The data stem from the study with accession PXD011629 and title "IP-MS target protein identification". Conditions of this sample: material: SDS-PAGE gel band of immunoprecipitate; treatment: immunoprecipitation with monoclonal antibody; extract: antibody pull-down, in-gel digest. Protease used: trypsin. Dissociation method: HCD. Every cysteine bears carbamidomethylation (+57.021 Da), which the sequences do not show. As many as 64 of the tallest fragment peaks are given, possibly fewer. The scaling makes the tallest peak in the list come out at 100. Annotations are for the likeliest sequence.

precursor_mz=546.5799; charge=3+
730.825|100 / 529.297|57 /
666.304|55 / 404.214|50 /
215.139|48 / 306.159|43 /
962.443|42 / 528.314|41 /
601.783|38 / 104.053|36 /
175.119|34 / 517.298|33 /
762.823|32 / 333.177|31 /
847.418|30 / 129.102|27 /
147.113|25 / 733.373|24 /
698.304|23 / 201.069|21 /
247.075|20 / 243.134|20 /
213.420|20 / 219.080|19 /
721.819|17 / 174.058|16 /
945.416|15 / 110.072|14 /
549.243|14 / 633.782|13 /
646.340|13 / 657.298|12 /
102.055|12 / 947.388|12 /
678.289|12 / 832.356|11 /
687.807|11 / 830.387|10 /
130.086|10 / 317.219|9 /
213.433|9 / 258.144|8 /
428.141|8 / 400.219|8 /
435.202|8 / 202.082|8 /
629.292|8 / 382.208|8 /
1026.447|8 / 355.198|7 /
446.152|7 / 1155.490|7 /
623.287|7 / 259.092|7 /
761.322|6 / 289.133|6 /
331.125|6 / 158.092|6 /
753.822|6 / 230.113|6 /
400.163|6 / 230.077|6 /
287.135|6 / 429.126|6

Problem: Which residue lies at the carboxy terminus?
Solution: R, that is, arginine.

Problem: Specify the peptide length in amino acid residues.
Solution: Peptide length = 13 residues.

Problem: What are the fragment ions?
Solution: 175.119 (y1 +R), 306.159 (y2 +M), 435.202 (y3 +E), 549.243 (y4 +N), 678.289 (y5 +E), 633.782 (y10^2), 698.304 (y11^2 +E), 762.823 (y12^2 +E), 243.134 (b2 +IE), 158.092 (y1-NH3), 289.133 (y2-NH3), 761.322 (y6-CH4SO), 832.356 (y7-CH4SO), 947.388 (y8-CH4SO), 601.783 (y10-CH4SO^2), 666.304 (y11-CH4SO^2), 730.825 (y12-CH4SO^2), 753.822 (y12-H2O^2), 215.139 (a2), 102.055 (imm(E)), 104.053 (imm(M))

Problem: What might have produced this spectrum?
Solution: IEEVRDAM(+15.99)ENEMR
Estimated probability: 99%